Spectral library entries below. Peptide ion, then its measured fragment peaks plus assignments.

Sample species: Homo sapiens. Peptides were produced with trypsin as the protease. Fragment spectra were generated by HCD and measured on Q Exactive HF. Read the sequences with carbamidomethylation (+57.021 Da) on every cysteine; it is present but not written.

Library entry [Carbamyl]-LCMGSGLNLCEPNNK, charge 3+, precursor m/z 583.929
120.0808		271
129.1024		640 = a1+
130.0651		107
132.0809		84
133.0432		481 = immonium C(cam)
136.0760		220
143.1175		94
157.0972		319 = b1+
157.1339		167
159.0917		241
174.1238		73
175.1186		131
179.3367		82
183.1130		89
185.1285		81
200.1390		142
202.0792		86
212.1029		123 = int(PN)
216.0798		219
224.2764		106
226.1180		139
233.1648		104
261.1568		174 = y2+
264.0844		92 = int(CM-CO)
274.1211		127 = int(LC)
292.0784		85 = int(CM)
317.1263		378 = b2+
349.1031		85
375.2007		108 = y3+
412.1867		68
431.2711		118
455.2239		213 = y4-NH3+
472.2504		1000 = y4+
505.1962		127 = b4+
525.2709		90
601.2938		157 = y5+
606.2321		133
643.1271		77
652.3407		144
761.3205		471 = y6+
834.4227		85
868.3818		120
874.4096		142 = y7+
981.4540		79
988.4630		122 = y8+
1302.5928		114 = y12+
Confidence: probable